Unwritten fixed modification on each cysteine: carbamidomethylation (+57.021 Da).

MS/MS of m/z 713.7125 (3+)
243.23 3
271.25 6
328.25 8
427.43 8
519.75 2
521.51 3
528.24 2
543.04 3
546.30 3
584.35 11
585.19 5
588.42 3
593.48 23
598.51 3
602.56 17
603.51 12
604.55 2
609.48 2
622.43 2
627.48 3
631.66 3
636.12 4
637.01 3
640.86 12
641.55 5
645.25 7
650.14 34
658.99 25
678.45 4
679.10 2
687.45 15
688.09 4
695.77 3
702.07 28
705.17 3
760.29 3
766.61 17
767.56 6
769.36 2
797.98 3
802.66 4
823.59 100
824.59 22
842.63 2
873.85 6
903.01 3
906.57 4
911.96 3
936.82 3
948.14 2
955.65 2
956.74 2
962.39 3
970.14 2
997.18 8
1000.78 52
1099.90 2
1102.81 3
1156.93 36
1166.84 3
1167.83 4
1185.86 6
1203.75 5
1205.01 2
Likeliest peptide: ESTDIDKAIETLGYPFIVK (0.99)
Modified residues: none | Formula: C98H155N21O32 | Theoretical neutral mass: 2138.1147 Da | Precursor error: +0.5 ppm | Intensity explained: 50% | Precursor neutral mass: 2138.116 Da | Order taken from the database: E1-S2, T3-I5, D6-A8, Y14-K19
Peak annotations: b5 (546.30), b11-18(2+) (593.48), b11(2+) (602.56), y11(2+) (640.86), b12-18(2+) (650.14), b12(2+) (658.99), b13(2+) (687.45), y6 (766.61), y6+i (767.56), y7 (823.59), y7+i (824.59), y8 (936.82), y17(2+) (962.39), b10 (1102.81), y10 (1166.84), b11 (1203.75)

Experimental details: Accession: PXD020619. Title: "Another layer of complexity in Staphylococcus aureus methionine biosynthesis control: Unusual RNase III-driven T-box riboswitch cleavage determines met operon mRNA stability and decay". The sample originates from Staphylococcus aureus subsp. aureus str. Newman. Recorded for this sample: strain: Newman; material: cells; medium: chemically defined medium without methionine; treatment: methionine addition after methionine deprivation; dose: 10 mM methionine; time: 60 min after methionine addition; method: Orbitrap Elite, label-free. enzyme=trypsin. Ion dissociation was performed by CID. Fragment m/z values are accurate only to about 0.5.